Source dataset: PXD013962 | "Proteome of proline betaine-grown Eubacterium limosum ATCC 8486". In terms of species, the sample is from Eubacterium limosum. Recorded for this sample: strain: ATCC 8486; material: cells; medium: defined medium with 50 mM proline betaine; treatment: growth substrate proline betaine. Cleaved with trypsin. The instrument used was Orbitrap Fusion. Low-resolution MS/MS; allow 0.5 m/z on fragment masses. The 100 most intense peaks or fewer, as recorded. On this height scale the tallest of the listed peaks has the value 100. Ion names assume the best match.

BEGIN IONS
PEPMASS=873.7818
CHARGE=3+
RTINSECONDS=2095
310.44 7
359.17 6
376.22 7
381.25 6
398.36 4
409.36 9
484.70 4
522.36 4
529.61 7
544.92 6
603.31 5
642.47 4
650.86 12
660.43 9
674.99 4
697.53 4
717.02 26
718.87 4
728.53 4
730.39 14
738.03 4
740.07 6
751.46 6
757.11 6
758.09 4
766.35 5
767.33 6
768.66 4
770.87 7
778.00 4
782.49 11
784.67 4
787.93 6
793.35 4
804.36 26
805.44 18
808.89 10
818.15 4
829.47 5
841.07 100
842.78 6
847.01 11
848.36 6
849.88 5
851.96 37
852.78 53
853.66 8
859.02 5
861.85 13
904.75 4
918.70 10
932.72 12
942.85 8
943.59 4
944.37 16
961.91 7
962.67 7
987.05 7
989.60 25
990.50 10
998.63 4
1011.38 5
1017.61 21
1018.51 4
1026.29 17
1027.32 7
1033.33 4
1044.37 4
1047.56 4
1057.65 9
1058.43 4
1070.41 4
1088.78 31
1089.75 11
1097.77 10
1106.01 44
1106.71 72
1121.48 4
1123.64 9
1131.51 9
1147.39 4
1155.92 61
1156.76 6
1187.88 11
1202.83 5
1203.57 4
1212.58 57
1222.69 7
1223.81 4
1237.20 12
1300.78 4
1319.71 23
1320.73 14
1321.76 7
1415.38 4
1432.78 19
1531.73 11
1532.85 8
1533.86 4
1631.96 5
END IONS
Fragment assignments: 310.44 = b3 | 359.17 = y3 | 409.36 = b4 | 522.36 = y4 | 650.86 = y12 2+ | 660.43 = b11 2+ | 697.53 = b6 | 717.02 = b12 2+ | 784.67 = b7 | 804.36 = y7 | 805.44 = y7 M+1 | 808.89 = y21 3+ | 841.07 = y22 3+ | 918.70 = y16 2+ | 932.72 = y8 | 944.37 = b8 | 989.60 = y9 | 990.50 = y9 M+1 | 1026.29 = y18 2+ | 1057.65 = b9 | 1088.78 = y10 | 1089.75 = y10 M+1 | 1106.01 = y19 2+ | 1131.51 = b20 2+ | 1155.92 = y20 2+ | 1187.88 = y11 | 1212.58 = y21 2+ | 1237.20 = b22 2+ | 1300.78 = y12 | 1319.71 = b11 | 1320.73 = b11 M+1 | 1432.78 = b12 | 1531.73 = b13 | 1532.85 = b13 M+1
Ranking:
#1 VPLVC[Carbamidomethyl]QSC[Carbamidomethyl]IFDLVVGKPNAYPDK (confidence 0.99)
Elemental formula: C118H187N29O34S2
Precursor error: -0.0 ppm
Precursor neutral mass: 2618.324 Da